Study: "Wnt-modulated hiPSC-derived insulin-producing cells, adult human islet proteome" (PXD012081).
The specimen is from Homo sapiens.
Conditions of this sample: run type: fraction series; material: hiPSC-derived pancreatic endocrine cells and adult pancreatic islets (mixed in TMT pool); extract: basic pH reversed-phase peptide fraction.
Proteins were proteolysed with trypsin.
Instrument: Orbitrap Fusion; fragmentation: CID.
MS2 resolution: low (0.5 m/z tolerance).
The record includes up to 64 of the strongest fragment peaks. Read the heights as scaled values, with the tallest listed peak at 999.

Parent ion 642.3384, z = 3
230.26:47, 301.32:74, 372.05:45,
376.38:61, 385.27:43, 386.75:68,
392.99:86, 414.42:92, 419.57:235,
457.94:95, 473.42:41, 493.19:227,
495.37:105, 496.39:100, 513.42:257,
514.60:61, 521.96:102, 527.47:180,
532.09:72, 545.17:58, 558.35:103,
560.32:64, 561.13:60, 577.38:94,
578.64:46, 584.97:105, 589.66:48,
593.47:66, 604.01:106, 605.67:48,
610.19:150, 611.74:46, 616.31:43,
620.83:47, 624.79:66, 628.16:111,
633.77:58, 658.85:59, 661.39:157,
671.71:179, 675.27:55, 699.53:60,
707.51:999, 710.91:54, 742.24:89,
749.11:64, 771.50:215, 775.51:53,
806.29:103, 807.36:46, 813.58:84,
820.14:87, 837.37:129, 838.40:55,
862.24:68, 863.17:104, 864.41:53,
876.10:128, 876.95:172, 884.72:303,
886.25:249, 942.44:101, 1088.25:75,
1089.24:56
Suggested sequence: [TMT6plex]-MNM[Oxidation]LAGPQPYGGSK[TMT6plex], 50%; [TMT6plex]-M[Oxidation]NMLAGPQPYGGSK[TMT6plex], 40%
These differ only in where the modification sits.
Protein match: 182 kDa tankyrase-1-binding protein (TNKS1BP1, Q9C0C2)
Residues: 81-94
Taxon: Homo sapiens
Peak assignments (top candidate):
- y1+, 376.38
- y4+, 577.38
- b13++, 775.51
- b5+, 806.29
- b5+ iso1, 807.36
- y6+, 837.37
- y6+ iso1, 838.40
- b6+, 863.17
- b7-H2O+, 942.44